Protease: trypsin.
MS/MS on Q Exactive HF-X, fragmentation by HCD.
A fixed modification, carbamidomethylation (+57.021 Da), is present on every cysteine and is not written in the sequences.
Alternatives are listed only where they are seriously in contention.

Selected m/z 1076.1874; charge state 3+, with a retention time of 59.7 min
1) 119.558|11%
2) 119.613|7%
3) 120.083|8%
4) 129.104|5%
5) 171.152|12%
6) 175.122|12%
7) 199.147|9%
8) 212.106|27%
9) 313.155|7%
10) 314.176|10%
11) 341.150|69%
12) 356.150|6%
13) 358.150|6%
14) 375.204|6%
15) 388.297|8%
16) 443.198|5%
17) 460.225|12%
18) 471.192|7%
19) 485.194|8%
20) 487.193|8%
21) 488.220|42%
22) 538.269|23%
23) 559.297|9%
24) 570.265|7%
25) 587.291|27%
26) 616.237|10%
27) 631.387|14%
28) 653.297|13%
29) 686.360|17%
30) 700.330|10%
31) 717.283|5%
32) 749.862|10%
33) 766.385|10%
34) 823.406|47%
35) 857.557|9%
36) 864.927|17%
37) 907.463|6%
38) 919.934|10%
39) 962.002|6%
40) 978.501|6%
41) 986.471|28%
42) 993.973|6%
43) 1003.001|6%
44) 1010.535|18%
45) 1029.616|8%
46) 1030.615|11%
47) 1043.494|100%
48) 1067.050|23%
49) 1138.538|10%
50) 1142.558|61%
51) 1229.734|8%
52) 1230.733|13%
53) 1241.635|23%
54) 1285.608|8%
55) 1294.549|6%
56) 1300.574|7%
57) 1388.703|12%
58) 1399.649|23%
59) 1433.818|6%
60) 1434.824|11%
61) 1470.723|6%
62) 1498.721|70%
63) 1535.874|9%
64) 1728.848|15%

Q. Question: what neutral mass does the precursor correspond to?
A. Applying (m/z − 1.00728) × 3 yields 3225.540 Da.

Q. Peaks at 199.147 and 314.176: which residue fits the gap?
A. Observed difference: 115.029. Matching residue: aspartate (D). Residue mass: 115.027.

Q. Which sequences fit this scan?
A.
  VVDIEVDHACFNVPNEFVVGYGLDYAER [0.90]

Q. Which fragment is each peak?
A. immonium F 120.08; a2 171.15; y1 175.12; b2 199.15; internal PN 212.11; b3 314.18; internal PNE 341.15; y3 375.20; internal PNEF 488.22; y4 538.27; internal PNEFV 587.29; y5 653.30; internal PNEFVV 686.36; b12++ 700.33; b13++ 749.86; y6 766.39; y7 823.41; y15++ 864.93; b8 907.46; b16++ 919.93; b9 978.50; y8 986.47; y9 1043.49; b10 1138.54; y10 1142.56; y11 1241.64; b11 1285.61; y12 1388.70; b12 1399.65; a13 1470.72; b13 1498.72; y15 1728.85
Probably co-isolated: MPEEETGFSLGDLLGADKLK (2+), giving b3 358.15; y3 388.30; b4 487.19; b5 616.24; y6 631.39; b6 717.28; y8 857.56; y12 1229.73; y14 1433.82